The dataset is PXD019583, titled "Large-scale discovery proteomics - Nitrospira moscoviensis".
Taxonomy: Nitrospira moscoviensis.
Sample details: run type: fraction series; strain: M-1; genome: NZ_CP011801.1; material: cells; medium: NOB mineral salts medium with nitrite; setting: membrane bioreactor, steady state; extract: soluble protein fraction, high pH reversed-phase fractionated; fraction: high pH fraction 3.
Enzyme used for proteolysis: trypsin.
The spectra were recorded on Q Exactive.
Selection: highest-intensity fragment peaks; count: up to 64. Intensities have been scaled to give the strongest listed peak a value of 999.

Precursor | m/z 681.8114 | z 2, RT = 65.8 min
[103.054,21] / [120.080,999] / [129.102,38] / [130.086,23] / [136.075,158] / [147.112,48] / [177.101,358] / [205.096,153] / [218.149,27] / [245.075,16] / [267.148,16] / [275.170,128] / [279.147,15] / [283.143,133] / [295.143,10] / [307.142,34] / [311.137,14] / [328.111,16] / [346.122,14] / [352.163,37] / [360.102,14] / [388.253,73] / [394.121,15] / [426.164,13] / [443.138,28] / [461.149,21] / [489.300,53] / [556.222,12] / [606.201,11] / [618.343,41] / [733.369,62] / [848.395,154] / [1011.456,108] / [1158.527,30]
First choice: GFFYDDETLGAK [high]
Modified residues: none
Calculated monoisotopic mass: 1361.6139 Da
Share of listed intensity explained: 96%
Bonds covered: 10 of 11
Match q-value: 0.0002
Protein: Elongation factor G (fusA, A0A0K2G9I2)
Location: 183-194
Order not fixed by the main ion series: G1-F2
Fragment ions:
| m/z | ion |
|---|---|
| 147.112 | y1 |
| 218.149 | y2 |
| 275.170 | y3 |
| 388.253 | y4 |
| 489.300 | y5 |
| 618.343 | y6 |
| 733.369 | y7 |
| 848.395 | y8 |
| 1011.456 | y9 |
| 1158.527 | y10 |
| 205.096 | b2 |
| 352.163 | b3 |
| 129.102 | y1-H2O |
| 130.086 | y1-NH3 |
| 177.101 | a2 |
| 245.075 | int(DE) |
| 267.148 | int(FF-CO) |
| 283.143 | int(FY-CO) |
| 295.143 | int(FF) |
| 311.137 | int(FY) |
| 328.111 | int(DET-H2O) |
| 346.122 | int(DET) |
| 360.102 | int(DDE) |
| 394.121 | int(YDD) |
| 426.164 | int(FYD) |
| 461.149 | int(DDET) |
| 120.080 | Imm-F |
| 136.075 | Imm-Y |